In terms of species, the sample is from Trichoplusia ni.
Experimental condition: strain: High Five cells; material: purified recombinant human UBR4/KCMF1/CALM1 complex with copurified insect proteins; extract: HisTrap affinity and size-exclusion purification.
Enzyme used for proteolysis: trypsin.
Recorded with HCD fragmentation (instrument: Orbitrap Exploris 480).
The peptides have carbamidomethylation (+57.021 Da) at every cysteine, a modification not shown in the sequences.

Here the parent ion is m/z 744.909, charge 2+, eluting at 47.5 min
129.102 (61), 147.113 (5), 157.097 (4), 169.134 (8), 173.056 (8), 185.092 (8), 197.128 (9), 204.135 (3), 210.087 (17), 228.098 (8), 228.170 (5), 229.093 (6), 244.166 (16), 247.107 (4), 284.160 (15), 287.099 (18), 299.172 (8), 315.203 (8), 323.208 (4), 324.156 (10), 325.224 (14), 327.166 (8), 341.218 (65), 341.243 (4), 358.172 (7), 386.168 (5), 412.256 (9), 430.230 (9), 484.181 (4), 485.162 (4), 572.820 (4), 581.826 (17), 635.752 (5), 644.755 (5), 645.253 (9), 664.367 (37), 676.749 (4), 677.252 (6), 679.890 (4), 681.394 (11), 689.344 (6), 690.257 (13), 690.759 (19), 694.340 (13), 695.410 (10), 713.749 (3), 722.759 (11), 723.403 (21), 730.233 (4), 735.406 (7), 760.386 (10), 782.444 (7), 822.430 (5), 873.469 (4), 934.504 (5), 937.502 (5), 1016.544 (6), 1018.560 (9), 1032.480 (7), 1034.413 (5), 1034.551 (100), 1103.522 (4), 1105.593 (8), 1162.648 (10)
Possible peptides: {"(+43.01)-SPVKPTTAPPEPPK": 0.90}
Modified residues: carbamylation on the N-terminus
Chemical formula: C67H109N17O21
Calculated monoisotopic mass: 1487.7984 Da
Explained intensity: 57%
Protein: Protein 4.1 homolog isoform X1 (LOC113494423, A0A7E5VJS5)
Location: 2065-2078
Species: Trichoplusia ni
Neutral mass: 1487.803 Da
Order not fixed by the main ion series: P9-E11
Assignments:
y1-H2O: 129.10
y1: 147.11
internal PV-CO: 169.13
internal PV: 197.13
b2-H2O: 210.09
b2: 228.10
internal VK: 228.17
y2: 244.17
a3: 299.17
y3-H2O: 323.21
internal PPE: 324.16
internal PVK: 325.22
b3: 327.17
y3: 341.22
y11-H2O++: 572.82
y11++: 581.83
y6: 664.37
y13++: 679.89
y7: 735.41
y9: 937.50
y10-H2O: 1016.54
y10: 1034.55
y11: 1162.65